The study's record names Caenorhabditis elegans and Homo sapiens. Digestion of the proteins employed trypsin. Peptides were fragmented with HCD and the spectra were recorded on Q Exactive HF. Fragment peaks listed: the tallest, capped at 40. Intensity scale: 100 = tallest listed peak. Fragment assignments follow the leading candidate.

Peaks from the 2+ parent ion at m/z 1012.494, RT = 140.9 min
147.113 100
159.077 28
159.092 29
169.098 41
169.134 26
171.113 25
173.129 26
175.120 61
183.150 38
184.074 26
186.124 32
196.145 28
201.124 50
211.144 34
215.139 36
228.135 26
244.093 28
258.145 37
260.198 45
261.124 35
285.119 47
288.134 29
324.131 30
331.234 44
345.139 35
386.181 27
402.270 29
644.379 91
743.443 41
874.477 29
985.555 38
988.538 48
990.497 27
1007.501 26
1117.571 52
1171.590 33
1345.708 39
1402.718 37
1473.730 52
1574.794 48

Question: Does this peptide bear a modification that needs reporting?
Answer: Modifications to report: none.

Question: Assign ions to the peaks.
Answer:
  147.113 y1
  260.198 y2
  331.234 y3
  402.270 y4
  644.379 y6
  743.443 y7
  874.477 y8
  988.538 y9
  1117.571 y10
  1473.730 y14
  1574.794 y15
  285.119 b4-H2O
  159.077 internal-TG
  244.093 internal-EN
  345.139 internal-TGAD

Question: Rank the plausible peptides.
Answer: GSTGFTGADIENMVNQAALK
Estimated probability: 0.98

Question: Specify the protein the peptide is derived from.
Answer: ATP-dependent zinc metalloprotease YME1 homolog (ymel-1, P54813, Caenorhabditis elegans), residues 446 to 465.

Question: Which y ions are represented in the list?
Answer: y1, y2, y3, y4, y6, y7, y8, y9, y10, y14 and y15.

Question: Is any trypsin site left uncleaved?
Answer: No, none.